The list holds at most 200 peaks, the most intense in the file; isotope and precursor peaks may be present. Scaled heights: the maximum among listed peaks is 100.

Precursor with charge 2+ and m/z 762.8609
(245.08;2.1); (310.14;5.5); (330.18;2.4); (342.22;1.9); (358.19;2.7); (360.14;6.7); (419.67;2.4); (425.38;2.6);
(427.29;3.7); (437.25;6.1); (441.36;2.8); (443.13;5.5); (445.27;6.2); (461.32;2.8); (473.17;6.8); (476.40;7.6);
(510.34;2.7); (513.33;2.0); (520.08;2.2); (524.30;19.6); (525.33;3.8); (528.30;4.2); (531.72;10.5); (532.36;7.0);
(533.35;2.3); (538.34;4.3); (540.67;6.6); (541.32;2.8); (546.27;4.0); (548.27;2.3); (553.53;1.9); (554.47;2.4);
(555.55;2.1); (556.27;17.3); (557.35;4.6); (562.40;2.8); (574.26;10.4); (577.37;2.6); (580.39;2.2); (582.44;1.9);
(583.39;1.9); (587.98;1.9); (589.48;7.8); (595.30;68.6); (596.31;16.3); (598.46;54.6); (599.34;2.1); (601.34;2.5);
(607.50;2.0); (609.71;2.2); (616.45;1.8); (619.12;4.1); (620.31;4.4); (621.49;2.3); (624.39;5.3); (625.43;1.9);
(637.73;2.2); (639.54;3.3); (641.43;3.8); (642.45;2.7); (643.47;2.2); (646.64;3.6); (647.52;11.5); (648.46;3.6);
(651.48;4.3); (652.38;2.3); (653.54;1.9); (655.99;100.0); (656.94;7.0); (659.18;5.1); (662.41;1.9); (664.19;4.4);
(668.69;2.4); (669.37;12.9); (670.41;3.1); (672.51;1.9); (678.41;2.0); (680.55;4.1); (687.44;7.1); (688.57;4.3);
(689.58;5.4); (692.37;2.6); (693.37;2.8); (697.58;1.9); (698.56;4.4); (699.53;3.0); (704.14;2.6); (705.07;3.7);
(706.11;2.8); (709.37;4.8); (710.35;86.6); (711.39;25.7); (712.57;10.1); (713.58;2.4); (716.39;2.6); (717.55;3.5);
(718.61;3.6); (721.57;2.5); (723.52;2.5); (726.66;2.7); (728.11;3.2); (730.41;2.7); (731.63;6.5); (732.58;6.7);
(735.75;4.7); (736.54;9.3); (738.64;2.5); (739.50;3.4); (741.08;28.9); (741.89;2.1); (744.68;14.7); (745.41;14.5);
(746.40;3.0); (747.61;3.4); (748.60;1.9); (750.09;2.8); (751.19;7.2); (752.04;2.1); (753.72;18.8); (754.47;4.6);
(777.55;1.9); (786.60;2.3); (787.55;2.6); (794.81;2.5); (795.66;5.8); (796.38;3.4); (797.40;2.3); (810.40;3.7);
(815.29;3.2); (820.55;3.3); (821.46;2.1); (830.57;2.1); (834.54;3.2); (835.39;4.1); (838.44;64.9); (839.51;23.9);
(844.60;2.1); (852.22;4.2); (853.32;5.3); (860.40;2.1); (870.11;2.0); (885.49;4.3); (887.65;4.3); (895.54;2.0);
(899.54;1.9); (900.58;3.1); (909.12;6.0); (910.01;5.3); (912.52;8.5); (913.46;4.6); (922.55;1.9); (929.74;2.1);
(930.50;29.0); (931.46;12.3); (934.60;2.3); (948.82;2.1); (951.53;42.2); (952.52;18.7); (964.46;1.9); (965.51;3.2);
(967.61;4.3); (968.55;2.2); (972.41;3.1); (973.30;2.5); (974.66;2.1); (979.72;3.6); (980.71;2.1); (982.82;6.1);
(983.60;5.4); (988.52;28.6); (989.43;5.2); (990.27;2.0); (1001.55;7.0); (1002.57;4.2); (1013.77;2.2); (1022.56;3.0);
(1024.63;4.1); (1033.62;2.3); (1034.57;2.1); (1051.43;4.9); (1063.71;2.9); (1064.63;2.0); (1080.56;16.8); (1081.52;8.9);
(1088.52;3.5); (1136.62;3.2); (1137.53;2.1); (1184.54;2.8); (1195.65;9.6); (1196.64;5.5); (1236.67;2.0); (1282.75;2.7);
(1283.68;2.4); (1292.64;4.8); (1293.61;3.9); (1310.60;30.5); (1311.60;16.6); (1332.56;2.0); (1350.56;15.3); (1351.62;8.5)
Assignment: TIDDELKDASFDR (confident, 99%)
Mods: none; Formula: C64H101N17O26; Theoretical neutral mass: 1523.7104 Da; Mass error: -2.0 ppm; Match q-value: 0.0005; Observed mass: 1523.707 Da; Order not shown by the fragments: T1-I2, F11-D12
Ions assigned:
  655.99 y11^2
  710.35 y6
  595.30 y5
  838.44 y7
  598.46 y10^2
  951.53 y8
  1310.60 y11
  930.50 b8
  711.39 y6 M+1
  839.51 y7 M+1
  524.30 y4
  753.72 precursor-18^2
  952.52 y8 M+1
  556.27 b5-18
  1080.56 y9
  1311.60 y11 M+1
  596.31 y5 M+1
  1350.56 b12
  669.37 b6-18
  931.46 b8 M+1
  574.26 b5
  1195.65 y10
  1081.52 y9 M+1
  912.52 b8-18
  1351.62 b12 M+1
  687.44 b6
  1001.55 b9
  445.27 b4
  437.25 y3
  1196.64 y10 M+1
  1292.64 y11-18
  557.35 b5-18 M+1
  1002.57 b9 M+1
  546.27 a5
  525.33 y4 M+1
  427.29 b4-18
  1088.52 b10
  670.41 b6-18 M+1
  693.37 y6-17
  692.37 y6-18
  330.18 b3

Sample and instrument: The digestion used trypsin. Peptides were fragmented with CID and the spectra were recorded on LTQ Orbitrap Velos. Fragments were measured at unit resolution, so match them within 0.5 m/z.